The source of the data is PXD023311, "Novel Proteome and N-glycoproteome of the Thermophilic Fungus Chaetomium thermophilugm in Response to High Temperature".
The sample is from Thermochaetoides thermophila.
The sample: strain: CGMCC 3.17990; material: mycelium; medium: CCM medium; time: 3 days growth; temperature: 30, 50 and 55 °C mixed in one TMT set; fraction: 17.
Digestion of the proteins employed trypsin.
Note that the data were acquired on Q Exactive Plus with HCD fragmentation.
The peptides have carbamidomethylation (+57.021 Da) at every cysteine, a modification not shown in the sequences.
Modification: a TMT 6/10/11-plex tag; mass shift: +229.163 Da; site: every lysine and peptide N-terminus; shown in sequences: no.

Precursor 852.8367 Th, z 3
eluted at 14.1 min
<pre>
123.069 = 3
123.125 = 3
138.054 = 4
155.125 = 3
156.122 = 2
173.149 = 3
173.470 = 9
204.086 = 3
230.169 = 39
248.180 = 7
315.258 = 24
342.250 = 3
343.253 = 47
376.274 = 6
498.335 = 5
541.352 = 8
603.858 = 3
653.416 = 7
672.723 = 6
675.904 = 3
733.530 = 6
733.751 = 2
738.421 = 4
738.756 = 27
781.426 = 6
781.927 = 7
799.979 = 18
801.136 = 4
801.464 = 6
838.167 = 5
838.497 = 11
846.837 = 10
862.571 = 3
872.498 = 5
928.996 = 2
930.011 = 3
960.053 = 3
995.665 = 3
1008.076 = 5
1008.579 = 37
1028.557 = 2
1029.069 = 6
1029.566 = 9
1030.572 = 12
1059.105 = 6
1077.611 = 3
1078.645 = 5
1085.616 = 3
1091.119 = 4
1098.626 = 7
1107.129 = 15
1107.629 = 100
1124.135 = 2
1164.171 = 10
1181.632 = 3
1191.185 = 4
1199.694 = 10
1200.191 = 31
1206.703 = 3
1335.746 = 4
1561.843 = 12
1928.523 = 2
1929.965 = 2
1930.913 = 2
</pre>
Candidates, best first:
- LPTPKPEEQSEEKK, probability 99%
Chemical formula: C103[13C]16H198N22[15N]4O34
Theoretical neutral mass: 2555.4982 Da
Share of listed intensity explained: 64%
Cleavages seen: 11 of 13
Source protein: NADH-ubiquinone oxidoreductase 30.4 kDa subunit-like protein (CTHT_0043400, G0S8U1)
Location: 280-293
Species: Chaetomium thermophilum
Observed mass: 2555.488 Da
Order not shown by the fragments: P6-E7, S10-E11
Peak identities:
tag ion	230.169
a1	315.258
b1	343.253
y1	376.274
b5++	498.335
b3	541.352
y6++	603.858
internal-PTPK	653.416
y11+++	672.723
b8++	675.904
y2	733.530
y13+++	738.756
y9++	781.426
y9++ isotope	781.927
precursor-H2O+++	846.837
y3	862.571
y10++	960.053
b5	995.665
y11++	1008.579
y12++	1059.105
y5	1078.645
b13++	1091.119
y13-H2O++	1098.626
y13++	1107.629
y6	1206.703
y7	1335.746
y9	1561.843